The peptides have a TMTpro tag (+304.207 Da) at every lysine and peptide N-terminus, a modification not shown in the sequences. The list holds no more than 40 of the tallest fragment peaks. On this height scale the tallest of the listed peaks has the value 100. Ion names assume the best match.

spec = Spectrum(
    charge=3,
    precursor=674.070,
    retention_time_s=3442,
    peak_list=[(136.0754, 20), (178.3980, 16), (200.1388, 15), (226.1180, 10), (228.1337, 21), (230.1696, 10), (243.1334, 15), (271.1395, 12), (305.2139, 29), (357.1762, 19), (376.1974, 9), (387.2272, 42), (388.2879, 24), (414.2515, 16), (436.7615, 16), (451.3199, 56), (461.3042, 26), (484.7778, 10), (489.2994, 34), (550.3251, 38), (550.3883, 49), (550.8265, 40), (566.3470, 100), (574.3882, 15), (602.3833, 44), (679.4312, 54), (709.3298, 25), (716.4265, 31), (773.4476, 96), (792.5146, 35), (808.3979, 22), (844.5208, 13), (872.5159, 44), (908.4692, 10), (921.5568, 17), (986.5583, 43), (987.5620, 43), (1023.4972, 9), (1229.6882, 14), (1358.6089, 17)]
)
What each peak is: int. IN-CO (200.1388); int. IN (228.1337); int. LE (243.1334); int. NGV (271.1395); tag ion (305.2139); int. NLE (357.1762); a2 (461.3042); b2 (489.2994); y2 (566.3470); a3 (574.3882); b3 (602.3833); y3 (679.4312); b4 (716.4265); b5 (773.4476); y4 (792.5146); a6 (844.5208); b6 (872.5159); y5 (921.5568); b7 (986.5583); b7 isotope (987.5620)
First choice: PSINGVNLELIKD (confidence 99%)
PTMs: only the fixed ones | Calculated monoisotopic mass: 2019.1861 Da | Explained intensity: 61% | Cleavages seen: 10 of 12 | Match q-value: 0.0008 | Protein match: Mitochondrial intermembrane space cysteine motif-containing protein MIX14 (MIX14, Q04341) | Location: 109-121 | Species: Saccharomyces cerevisiae | Neutral mass: 2019.188 Da | Order not fixed by the main ion series: P1-S2, K12-D13

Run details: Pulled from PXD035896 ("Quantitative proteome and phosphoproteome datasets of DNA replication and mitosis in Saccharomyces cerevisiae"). Taxon: Saccharomyces cerevisiae. Experimental condition: strain: W303; material: cells; genotype: wild type; medium: YEPD (yeast extract, peptone, glucose); method: TMT isobaric labelling. Enzyme used for proteolysis: trypsin. Fragmentation technique: HCD.